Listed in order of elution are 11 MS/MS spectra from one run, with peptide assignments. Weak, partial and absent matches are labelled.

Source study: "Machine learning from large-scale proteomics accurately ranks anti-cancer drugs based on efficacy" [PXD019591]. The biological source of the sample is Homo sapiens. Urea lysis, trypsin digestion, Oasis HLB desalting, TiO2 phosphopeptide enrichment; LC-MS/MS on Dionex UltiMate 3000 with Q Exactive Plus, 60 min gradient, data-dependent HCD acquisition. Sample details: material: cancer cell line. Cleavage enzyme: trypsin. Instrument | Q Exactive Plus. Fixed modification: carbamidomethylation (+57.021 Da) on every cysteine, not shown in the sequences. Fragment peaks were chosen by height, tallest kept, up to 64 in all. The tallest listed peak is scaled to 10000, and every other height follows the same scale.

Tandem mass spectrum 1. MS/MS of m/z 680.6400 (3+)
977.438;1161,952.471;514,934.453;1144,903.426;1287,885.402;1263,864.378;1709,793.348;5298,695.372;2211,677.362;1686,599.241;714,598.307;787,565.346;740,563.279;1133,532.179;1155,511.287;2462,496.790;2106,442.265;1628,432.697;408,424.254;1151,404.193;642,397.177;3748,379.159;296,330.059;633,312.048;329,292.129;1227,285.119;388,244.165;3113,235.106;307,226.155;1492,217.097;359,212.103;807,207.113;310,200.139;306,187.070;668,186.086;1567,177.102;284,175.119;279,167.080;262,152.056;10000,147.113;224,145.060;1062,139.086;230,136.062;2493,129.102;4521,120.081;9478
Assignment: SGFSAKPNNSGEAPSS(ph)PTPK (confidence 95%)
Taxon: Homo sapiens
Peak identities: 120.081 Imm-F | 129.102 y1-18 | 145.060 b2 | 147.113 y1 | 187.070 internal GE | 200.139 internal AK | 207.113 internal FS-28 | 212.103 internal PN | 217.097 internal FS-18 | 226.155 y2-18 | 235.106 internal FS | 244.165 y2 | 292.129 b3 | 379.159 b4 | 397.177 y7^2+ | 424.254 y4-18 | 432.697 y8^2+ | 442.265 y4 | 511.287 y5-98 | 599.241 internal PNNSGE | 695.372 y7-98 | 793.348 y7 | 864.378 y8 | 903.426 b9 | 952.471 y10-98

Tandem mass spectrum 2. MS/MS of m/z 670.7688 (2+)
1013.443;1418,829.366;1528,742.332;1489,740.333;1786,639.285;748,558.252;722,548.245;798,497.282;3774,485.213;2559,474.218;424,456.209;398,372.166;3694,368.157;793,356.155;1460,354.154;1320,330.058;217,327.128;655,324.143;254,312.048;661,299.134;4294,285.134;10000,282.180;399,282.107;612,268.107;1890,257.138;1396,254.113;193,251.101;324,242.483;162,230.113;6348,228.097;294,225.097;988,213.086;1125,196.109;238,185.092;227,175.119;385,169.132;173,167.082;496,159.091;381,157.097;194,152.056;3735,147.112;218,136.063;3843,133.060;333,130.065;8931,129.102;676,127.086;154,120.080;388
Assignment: FHSPSTTWS(ph)PN (confidence 98%)
Taxon: Homo sapiens
Peak identities: 120.080 Imm-F | 133.060 y1 | 157.097 internal SP-28 | 159.091 Imm-W | 167.082 internal SP-18 | 185.092 internal SP | 213.086 y2-17 | 225.097 internal HS | 230.113 y2 | 257.138 a2 | 285.134 b2 | 299.134 y3-98 | 354.154 b3-18 | 372.166 b3 | 485.213 y4-98 | 548.245 y10-98^2+ | 639.285 b6-18 | 740.333 b7-18 | 1013.443 b9-98

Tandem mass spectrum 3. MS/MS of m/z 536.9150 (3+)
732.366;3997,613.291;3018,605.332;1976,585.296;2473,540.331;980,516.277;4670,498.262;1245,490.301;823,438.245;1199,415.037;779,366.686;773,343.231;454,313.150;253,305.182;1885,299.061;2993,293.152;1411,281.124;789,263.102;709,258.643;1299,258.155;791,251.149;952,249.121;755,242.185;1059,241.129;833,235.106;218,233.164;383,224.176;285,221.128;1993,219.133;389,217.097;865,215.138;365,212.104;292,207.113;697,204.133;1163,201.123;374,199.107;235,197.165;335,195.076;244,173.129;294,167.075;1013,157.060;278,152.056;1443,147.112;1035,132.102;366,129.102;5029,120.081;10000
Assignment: KLTFDSSFS(ph)PNTGK (confidence 99%)
Taxon: Homo sapiens
Peak identities: 120.081 Imm-F | 129.102 y1-18 | 147.112 y1 | 204.133 y2 | 207.113 internal SF-28 | 212.104 internal PN | 215.138 internal LT | 217.097 internal SF-18 | 221.128 internal TF-28 | 224.176 b2-18 | 235.106 internal SF | 242.185 b2 | 249.121 internal TF | 258.643 y5^2+ | 263.102 internal FD | 293.152 y6-98^2+ | 305.182 y3 | 313.150 internal PNT | 343.231 b3 | 366.686 y7-98^2+ | 490.301 b4 | 498.262 y5-18 | 516.277 y5 | 585.296 y6-98 | 605.332 b5 | 732.366 y7-98

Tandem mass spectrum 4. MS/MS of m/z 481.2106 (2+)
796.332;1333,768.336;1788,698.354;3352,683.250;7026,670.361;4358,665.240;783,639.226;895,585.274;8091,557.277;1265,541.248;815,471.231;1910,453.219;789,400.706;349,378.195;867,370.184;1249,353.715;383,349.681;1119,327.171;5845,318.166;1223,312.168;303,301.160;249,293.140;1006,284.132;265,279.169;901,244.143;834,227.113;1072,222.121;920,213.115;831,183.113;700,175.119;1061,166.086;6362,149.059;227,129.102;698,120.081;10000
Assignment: SRGS(ph)TNLF (confidence 95%)
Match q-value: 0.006; Taxon: Homo sapiens
Peak identities: 120.081 Imm-F | 166.086 y1 | 227.113 b2-17 | 244.143 b2 | 279.169 y2 | 284.132 b3-17 | 293.140 b6-98^2+ | 301.160 b3 | 349.681 b7-98^2+ | 370.184 b4-98 | 471.231 b5-98 | 585.274 b6-98 | 665.240 b6-18 | 683.250 b6 | 698.354 b7-98 | 768.336 a7 | 796.332 b7

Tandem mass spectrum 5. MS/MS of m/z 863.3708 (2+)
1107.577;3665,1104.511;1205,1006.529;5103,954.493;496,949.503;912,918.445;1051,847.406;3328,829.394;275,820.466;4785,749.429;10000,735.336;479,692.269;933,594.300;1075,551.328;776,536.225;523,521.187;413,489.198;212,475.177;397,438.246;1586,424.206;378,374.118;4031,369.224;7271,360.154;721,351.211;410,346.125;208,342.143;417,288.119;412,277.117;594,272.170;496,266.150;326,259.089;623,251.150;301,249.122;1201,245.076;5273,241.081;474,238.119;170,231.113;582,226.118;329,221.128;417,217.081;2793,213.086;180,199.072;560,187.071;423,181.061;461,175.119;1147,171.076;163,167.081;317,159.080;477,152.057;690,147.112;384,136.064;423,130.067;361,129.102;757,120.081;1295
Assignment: DEEFTGEAPTLS(ph)PPR (confidence 99%)
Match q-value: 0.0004; Taxon: Homo sapiens
Peak identities: 120.081 Imm-F | 175.119 y1 | 187.071 internal GE | 217.081 a2 | 221.128 internal FT-28 | 231.113 internal FT-18 | 245.076 b2 | 249.122 internal FT | 272.170 y2 | 277.117 internal EF | 288.119 internal TGE | 346.125 a3 | 351.211 y3-18 | 369.224 y3 | 374.118 b3 | 424.206 y7^2+ | 438.246 y4-98 | 521.187 b4 | 536.225 y4 | 551.328 y5-98 | 749.429 y7-98 | 820.466 y8-98 | 829.394 y7-18 | 847.406 y7 | 918.445 y8 | 949.503 y9-98 | 1006.529 y10-98 | 1104.511 y10 | 1107.577 y11-98

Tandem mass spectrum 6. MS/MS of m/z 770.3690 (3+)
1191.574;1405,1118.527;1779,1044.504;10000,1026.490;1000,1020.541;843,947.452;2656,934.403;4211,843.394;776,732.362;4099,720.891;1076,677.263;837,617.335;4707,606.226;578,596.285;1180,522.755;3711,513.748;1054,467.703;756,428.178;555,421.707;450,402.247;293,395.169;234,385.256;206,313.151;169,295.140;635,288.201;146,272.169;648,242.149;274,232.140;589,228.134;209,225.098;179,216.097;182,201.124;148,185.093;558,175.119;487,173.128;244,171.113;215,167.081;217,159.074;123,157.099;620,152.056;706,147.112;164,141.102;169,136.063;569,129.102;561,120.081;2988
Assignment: SHS(ph)TIASLGLAFPSQN(deam)GSAAVGR (confidence 90%)
Taxon: Homo sapiens
Peak identities: 120.081 Imm-F | 129.102 internal VG-28 | 157.099 internal VG | 159.074 internal AS | 167.081 internal PS-18 | 171.113 internal LG | 173.128 internal SL-28 | 175.119 y1 | 185.093 internal PS | 201.124 internal SL | 216.097 internal SQ | 225.098 b2 | 228.134 internal AVG | 232.140 y2 | 242.149 internal GLA | 295.140 internal PSQ-18 | 313.151 internal PSQ | 395.169 b4-98 | 402.247 y4 | 421.707 y9-18^2+ | 428.178 internal PSQN(deam) | 467.703 b9^2+ | 513.748 y11-18^2+ | 522.755 y11^2+ | 596.285 y12^2+ | 606.226 b5 | 617.335 y7 | 677.263 b6 | 732.362 y8 | 843.394 y9-17 | 934.403 b9 | 947.452 y10 | 1020.541 b11-98 | 1026.490 y11-18 | 1044.504 y11 | 1118.527 b11 | 1191.574 y12

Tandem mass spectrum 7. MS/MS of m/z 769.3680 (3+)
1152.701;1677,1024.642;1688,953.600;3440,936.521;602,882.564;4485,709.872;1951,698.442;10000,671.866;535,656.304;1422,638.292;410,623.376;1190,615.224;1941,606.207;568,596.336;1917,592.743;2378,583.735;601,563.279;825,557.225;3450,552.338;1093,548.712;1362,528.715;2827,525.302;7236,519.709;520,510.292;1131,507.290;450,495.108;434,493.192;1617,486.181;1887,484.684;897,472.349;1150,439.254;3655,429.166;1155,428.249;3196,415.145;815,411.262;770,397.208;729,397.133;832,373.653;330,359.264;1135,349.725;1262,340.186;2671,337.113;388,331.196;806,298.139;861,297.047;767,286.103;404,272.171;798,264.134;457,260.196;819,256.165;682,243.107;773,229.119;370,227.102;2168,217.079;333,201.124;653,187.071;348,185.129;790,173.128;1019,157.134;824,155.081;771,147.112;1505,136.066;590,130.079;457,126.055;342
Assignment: S(ph)ESEAENQQAGAAALAPEIVIK (confidence 75%) or SES(ph)EAENQQAGAAALAPEIVIK (confidence 25%)
These differ only in where the modification sits.
Taxon: Homo sapiens
Peak identities for the leading candidate: 147.112 y1 | 256.165 internal AAL | 260.196 y2 | 286.103 b3-98 | 297.047 b2 | 298.139 internal APE | 340.186 internal PEI | 349.725 y6^2+ | 359.264 y3 | 415.145 b4-98 | 439.254 internal PEIV | 472.349 y4 | 486.181 b5-98 | 495.108 b4-18 | 552.338 internal PEIVI | 615.224 b6-98 | 698.442 y6 | 882.564 y8 | 953.600 y9 | 1024.642 y10 | 1152.701 y12

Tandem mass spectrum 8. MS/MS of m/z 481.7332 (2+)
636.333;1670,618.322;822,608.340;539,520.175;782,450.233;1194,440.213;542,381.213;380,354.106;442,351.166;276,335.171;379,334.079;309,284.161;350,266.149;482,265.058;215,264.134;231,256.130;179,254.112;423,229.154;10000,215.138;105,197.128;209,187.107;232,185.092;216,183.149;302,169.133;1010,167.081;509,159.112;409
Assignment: SVS(ph)PSPVPL (confidence 90%) or SVSPS(ph)PVPL (confidence 5%)
These differ only in where the modification sits.
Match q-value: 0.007; Taxon: Homo sapiens
Peak identities for the leading candidate: 159.112 a2 | 167.081 internal PS-18 | 169.133 internal PV-28 | 185.092 internal PS | 187.107 b2 | 197.128 internal PV | 229.154 y2 | 256.130 b3-98 | 265.058 internal S(ph)P | 266.149 internal SPV-18 | 284.161 internal SPV | 354.106 b3 | 381.213 internal PSPV | 440.213 b5-98 | 520.175 b5-18 | 636.333 b7-98

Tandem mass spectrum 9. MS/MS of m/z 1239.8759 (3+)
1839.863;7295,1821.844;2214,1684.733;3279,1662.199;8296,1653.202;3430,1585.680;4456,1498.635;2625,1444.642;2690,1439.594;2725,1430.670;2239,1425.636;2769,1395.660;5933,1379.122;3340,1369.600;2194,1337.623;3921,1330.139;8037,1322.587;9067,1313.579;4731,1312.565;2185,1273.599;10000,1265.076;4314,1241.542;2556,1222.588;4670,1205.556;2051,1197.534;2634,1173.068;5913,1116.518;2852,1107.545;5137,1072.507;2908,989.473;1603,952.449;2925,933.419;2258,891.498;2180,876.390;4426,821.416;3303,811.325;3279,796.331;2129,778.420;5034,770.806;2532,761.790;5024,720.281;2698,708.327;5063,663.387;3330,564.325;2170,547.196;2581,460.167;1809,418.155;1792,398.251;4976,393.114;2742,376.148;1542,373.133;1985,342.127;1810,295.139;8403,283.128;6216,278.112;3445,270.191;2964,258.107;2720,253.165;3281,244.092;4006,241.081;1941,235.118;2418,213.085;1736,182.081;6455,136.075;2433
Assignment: IRQPS(ph)VDLTDDDQTSSVPHSAISDIMSSDQETY (confidence 90%)
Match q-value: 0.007; Taxon: Homo sapiens
Peak identities: 136.075 Imm-Y | 182.081 y1 | 253.165 b2-17 | 270.191 b2 | 283.128 y2 | 373.133 internal DQE | 393.114 internal QPS(ph) | 398.251 b3 | 418.155 internal SSDQ | 460.167 internal DDQT | 564.325 b5-98 | 663.387 b6-98 | 778.420 b7-98 | 876.390 b7 | 891.498 b8-98 | 989.473 b8 | 1072.507 b9-18 | 1116.518 b21-98^2+ | 1173.068 b22-98^2+ | 1205.556 b10 | 1222.588 b11-98 | 1337.623 b12-98 | 1839.863 b17-98

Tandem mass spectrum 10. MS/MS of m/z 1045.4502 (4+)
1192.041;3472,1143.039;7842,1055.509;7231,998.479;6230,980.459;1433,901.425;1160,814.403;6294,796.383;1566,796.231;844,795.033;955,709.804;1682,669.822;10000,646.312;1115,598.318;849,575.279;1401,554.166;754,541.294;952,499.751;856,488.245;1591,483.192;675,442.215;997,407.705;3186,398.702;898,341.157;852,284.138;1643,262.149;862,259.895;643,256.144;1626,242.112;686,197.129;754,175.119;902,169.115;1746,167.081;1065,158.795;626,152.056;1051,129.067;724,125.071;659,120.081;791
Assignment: QSHFPETLGPPSASS(ph)PES(ph)PVLAAS(ph)PEPWGPSPAASPESR (confidence 30%) or QSHFPETLGPPSAS(ph)S(ph)PESPVLAAS(ph)PEPWGPSPAASPESR (confidence 10%) or QSHFPETLGPPSAS(ph)SPES(ph)PVLAAS(ph)PEPWGPSPAASPESR (confidence 5%) or QSHFPETLGPPS(ph)ASS(ph)PESPVLAAS(ph)PEPWGPSPAASPESR (confidence 5%)
These differ only in where the modification sits.
Peak identities for the leading candidate: 120.081 Imm-F | 175.119 y1 | 197.129 internal PV | 242.112 internal GPS | 256.144 internal PW-28 | 262.149 y2 | 284.138 internal PW | 341.157 internal PWG | 398.702 y8-18^2+ | 407.705 y8^2+ | 442.215 y9-18^2+ | 483.192 b4-17 | 488.245 y4 | 499.751 y10^2+ | 575.279 y5 | 646.312 y6 | 669.822 y13^2+ | 796.383 y8-18 | 814.403 y8 | 901.425 y9 | 980.459 b9-17 | 998.479 y10 | 1055.509 y11

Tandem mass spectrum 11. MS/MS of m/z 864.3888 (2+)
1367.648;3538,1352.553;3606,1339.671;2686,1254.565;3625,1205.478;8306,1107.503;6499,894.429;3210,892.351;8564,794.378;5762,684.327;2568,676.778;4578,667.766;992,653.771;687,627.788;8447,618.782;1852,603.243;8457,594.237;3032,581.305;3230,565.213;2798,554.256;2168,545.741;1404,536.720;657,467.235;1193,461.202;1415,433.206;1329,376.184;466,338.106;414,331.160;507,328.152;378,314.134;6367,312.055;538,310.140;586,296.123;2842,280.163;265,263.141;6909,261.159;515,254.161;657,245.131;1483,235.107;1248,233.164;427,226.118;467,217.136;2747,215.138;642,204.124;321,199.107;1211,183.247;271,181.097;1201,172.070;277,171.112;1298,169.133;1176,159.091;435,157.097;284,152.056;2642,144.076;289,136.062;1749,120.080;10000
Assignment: SGS(ph)PRPTEPTDFLML (confidence 60%) or S(ph)GSPRPTEPTDFLML (confidence 40%)
These differ only in where the modification sits.
Taxon: Homo sapiens
Peak identities for the leading candidate: 120.080 Imm-F | 171.112 internal PT-28 | 181.097 internal PT-18 | 199.107 internal PT | 233.164 internal FL-28 | 245.131 y2-18 | 254.161 internal PR | 261.159 internal FL | 263.141 y2 | 296.123 internal PTD-18 | 310.140 internal PTE-18 | 312.055 b3 | 314.134 internal PTD | 328.152 internal PTE | 376.184 internal DFL | 461.202 internal PTDF | 467.235 b5-98 | 536.720 b10-18^2+ | 554.256 b11-98^2+ | 565.213 b5 | 581.305 internal PRPTE | 594.237 b11-18^2+ | 603.243 b11^2+ | 627.788 b12-98^2+ | 667.766 b12-18^2+ | 676.778 b12^2+ | 684.327 b13-98^2+ | 794.378 b8-98 | 892.351 b8 | 1107.503 b11-98 | 1205.478 b11 | 1254.565 b12-98 | 1352.553 b12 | 1367.648 b13-98